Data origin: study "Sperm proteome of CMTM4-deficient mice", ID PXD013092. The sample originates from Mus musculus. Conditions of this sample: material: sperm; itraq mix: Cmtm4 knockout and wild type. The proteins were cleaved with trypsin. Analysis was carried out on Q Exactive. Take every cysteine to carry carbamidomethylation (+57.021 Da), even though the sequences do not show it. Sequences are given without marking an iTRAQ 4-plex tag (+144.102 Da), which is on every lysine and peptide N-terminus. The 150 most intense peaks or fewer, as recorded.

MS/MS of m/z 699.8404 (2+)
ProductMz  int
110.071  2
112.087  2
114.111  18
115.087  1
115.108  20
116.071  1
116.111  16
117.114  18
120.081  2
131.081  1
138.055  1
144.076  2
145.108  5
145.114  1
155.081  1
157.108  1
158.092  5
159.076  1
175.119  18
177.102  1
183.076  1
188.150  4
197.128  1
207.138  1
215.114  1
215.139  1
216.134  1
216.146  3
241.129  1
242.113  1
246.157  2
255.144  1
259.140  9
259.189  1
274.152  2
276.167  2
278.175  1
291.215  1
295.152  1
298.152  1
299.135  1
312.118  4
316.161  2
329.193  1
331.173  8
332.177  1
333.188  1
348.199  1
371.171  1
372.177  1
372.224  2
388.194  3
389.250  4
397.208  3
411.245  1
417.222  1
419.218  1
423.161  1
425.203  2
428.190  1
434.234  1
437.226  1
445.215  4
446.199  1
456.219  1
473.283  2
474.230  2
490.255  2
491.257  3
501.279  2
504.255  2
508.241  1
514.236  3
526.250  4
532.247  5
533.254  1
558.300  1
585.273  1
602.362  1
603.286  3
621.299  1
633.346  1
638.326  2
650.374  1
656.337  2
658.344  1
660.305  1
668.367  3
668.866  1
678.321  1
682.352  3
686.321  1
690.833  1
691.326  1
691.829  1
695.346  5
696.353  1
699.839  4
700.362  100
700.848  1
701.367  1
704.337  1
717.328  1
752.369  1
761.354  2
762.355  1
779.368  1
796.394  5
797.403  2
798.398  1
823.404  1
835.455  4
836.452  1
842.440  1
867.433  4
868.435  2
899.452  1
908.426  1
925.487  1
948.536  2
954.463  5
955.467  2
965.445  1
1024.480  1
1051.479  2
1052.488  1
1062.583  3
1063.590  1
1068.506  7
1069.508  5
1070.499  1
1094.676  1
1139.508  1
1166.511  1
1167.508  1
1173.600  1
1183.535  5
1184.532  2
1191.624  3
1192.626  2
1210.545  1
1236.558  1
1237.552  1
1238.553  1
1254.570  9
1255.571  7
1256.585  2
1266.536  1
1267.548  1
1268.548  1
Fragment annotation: 112.087 = imm. R-17, 114.111 = reporter, 115.108 = reporter, 116.111 = reporter, 117.114 = reporter, 120.081 = imm. F, 131.081 = int(SA-28), 145.108 = whole tag, 157.108 = y1-18, 158.092 = y1-17, 159.076 = int(SA), 175.119 = y1, 188.150 = a1, 216.146 = b1, 259.140 = y2-17, 276.167 = y2, 316.161 = y3-17, 331.173 = b2, 332.177 = b2 isotope, 333.188 = y3, 417.222 = a3, 428.190 = b3-17, 434.234 = y4, 445.215 = b3, 474.230 = y5-17, 491.257 = y5, 504.255 = a4, 514.236 = b4-18, 532.247 = b4, 533.254 = b4 isotope, 585.273 = b5-18, 603.286 = b5, 621.299 = y6-17, 638.326 = y6, 678.321 = y7-17, 686.321 = b6-18, 690.833 = precursor-18^2+, 691.326 = precursor-17^2+, 691.829 = precursor-17^2+ isotope, 695.346 = y7, 696.353 = y7 isotope, 699.839 = precursor^2+, 704.337 = b6, 761.354 = b7, 762.355 = b7 isotope, 779.368 = y8-17, 796.394 = y8, 797.403 = y8 isotope, 867.433 = y9, 868.435 = y9 isotope, 908.426 = b8, 954.463 = y10, 955.467 = y10 isotope, 965.445 = b9, 1051.479 = y11-17, 1052.488 = y11-17 isotope, 1068.506 = y11, 1069.508 = y11 isotope, 1166.511 = y12-17, 1167.508 = y12-17 isotope, 1183.535 = y12, 1184.532 = y12 isotope
Best hit: ADNSATGFGTGTR
Certainty: confident
Theoretical neutral mass: 1397.6657 Da; Mass error: +0.4 ppm; Bond coverage: 12 of 12; From protein: Aminopeptidase N (Anpep, P97449); Location: 922-934